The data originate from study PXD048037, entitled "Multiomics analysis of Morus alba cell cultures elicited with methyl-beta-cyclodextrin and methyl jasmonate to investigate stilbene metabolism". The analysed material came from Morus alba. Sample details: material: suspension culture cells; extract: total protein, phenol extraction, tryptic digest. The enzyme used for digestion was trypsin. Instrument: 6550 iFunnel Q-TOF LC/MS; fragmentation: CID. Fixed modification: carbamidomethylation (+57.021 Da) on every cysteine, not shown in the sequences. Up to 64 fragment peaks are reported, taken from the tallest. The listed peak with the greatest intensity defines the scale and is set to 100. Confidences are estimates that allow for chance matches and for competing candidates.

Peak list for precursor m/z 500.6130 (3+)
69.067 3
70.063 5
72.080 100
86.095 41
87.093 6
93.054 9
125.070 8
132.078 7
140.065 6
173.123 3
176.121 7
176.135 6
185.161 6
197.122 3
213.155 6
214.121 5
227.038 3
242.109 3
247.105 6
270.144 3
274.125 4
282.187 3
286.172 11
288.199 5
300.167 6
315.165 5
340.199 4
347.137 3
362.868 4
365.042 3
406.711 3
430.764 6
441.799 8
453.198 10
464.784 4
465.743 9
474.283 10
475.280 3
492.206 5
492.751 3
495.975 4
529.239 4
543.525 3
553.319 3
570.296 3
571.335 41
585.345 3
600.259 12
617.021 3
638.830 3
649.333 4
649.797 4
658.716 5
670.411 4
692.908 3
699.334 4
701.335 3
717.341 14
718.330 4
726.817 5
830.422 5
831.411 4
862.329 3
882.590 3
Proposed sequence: SGGLDTSVIVPWLR - 0.85
PTMs: none
Calculated monoisotopic mass: 1498.8144 Da
Precursor error: +1.9 ppm
Cleavages seen: 6 of 13
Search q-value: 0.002
Protein: argininosuccinate synthase (L484_002180, W9S1K2)
Precursor neutral mass: 1498.817 Da
Cleavage: one end was not made by the enzyme
Peak annotations: 288.199: y2; 474.283: y3; 571.335: y4; 286.172: y4++; 670.411: y5; 315.165: b4; 717.341: b8; 830.422: b9; 600.259: b7-H2O; 699.334: b8-H2O; 70.063: imm. P; 72.080: imm. V; 86.095: imm. L/I